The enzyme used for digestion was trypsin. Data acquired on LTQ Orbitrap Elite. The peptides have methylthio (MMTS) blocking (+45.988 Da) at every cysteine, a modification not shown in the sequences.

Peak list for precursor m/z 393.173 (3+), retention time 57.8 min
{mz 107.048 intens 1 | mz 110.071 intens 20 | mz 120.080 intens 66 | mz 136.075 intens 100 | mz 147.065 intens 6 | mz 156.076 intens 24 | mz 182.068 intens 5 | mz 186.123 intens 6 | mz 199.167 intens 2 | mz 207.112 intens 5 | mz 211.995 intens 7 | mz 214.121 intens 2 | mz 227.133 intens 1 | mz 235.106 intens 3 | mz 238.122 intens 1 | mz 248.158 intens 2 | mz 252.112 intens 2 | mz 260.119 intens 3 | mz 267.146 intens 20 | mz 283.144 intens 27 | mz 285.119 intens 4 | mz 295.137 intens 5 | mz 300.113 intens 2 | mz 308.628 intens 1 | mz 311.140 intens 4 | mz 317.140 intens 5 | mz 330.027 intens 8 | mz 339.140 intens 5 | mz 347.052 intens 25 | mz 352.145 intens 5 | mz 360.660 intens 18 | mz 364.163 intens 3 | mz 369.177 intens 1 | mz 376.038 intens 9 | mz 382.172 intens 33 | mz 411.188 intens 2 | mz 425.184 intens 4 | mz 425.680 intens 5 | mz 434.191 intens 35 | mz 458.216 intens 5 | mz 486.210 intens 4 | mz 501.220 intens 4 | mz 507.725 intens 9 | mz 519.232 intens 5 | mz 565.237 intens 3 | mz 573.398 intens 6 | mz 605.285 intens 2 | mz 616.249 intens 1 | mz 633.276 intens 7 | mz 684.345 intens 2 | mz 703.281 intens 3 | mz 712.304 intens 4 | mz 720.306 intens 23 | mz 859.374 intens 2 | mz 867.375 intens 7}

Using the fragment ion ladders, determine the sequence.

At charge 3+, a precursor m/z of 393.173 gives a neutral mass of 1176.497 Da.

y series (read from the C-terminus; start 19.018, water plus a proton):
y1 156.076: +137.058 = H
y2 285.119: +129.043 = E
y3 382.172: +97.053 = P
y4 519.232: +137.060 = H
y5 633.276: +114.044 = N
y6 720.306: +87.030 = S
y7 867.375: +147.069 = F
Interval from the last y ion to the full peptide (MH+): 310.13 = a mass that would fit F + Y

So far the sequence reads (310.13 Da)FSNHPEH, with masses in place of the unread parts.

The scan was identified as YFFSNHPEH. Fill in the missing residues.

310.13 = YF (calculated 310.132)
Peptide mass: 1176.499 Da (calculated).

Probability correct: 0.99
Identified fragments:
136.08 → immonium Y
120.08 → immonium F
434.19 → y7++
382.17 → y3
283.14 → a2
156.08 → y1
720.31 → y6
110.07 → immonium H
360.66 → y6++
507.73 → y8++
633.28 → y5
867.38 → y7
207.11 → int. FS-CO
317.14 → y5++
352.15 → y6-NH3++
519.23 → y4
425.68 → y7-NH3++
339.14 → int. SNH
501.22 → y4-H2O
486.21 → int. FSNH
311.14 → b2
425.18 → y7-H2O++
285.12 → y2
364.16 → y3-H2O
235.11 → int. FS
703.28 → y6-NH3
260.12 → y4++
308.63 → y5-NH3++
616.25 → y5-NH3